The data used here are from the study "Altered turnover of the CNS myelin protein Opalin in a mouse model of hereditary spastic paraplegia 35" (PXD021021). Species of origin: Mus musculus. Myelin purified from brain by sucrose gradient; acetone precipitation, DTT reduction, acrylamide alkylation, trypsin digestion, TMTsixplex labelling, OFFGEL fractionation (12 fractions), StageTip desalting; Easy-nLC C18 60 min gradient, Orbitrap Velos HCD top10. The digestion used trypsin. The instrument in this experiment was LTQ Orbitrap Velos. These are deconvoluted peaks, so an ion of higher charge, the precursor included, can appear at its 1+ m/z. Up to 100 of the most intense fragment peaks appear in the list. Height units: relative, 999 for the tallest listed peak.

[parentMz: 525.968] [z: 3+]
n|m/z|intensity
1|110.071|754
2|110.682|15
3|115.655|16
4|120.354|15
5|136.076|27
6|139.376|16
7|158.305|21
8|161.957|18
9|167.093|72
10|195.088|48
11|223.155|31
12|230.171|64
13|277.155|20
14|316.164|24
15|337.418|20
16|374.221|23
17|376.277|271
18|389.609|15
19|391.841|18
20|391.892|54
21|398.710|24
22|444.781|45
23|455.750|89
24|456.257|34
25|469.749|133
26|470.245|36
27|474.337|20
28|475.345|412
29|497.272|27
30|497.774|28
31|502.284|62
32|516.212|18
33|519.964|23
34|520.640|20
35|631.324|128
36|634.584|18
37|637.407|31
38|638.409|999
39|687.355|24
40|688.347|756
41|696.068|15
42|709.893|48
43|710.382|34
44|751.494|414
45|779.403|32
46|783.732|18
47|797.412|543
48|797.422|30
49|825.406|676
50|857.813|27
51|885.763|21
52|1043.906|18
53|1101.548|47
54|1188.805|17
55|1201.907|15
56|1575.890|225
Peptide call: [TMT6plex]-GSQEGHIYVK[TMT6plex]
Confidence: 99%
Modified residues: a TMT 6/10/11-plex tag on the N-terminus and a TMT 6/10/11-plex tag on K10
Molecular formula: C65[13C]8H116N16[15N]2O20
Calculated monoisotopic mass: 1574.8822 Da
Matched intensity: 86%
Stretches of unproven order: G1-S2
Fragment matches: [(638.41, "y3+"), (688.35, "b5+"), (110.07, "immonium H"), (825.41, "b6+"), (797.41, "a6+"), (751.49, "y4+"), (475.35, "y2+"), (376.28, "y1+"), (1575.89, "parent+"), (469.75, "b7++"), (631.32, "b4+"), (167.09, "internal GH-CO"), (230.17, "whole tag"), (502.28, "b3+"), (195.09, "internal GH"), (1101.55, "b8+"), (444.78, "y5++"), (136.08, "immonium Y"), (519.96, "parent-H2O+++"), (374.22, "b2+"), (277.16, "internal IY")]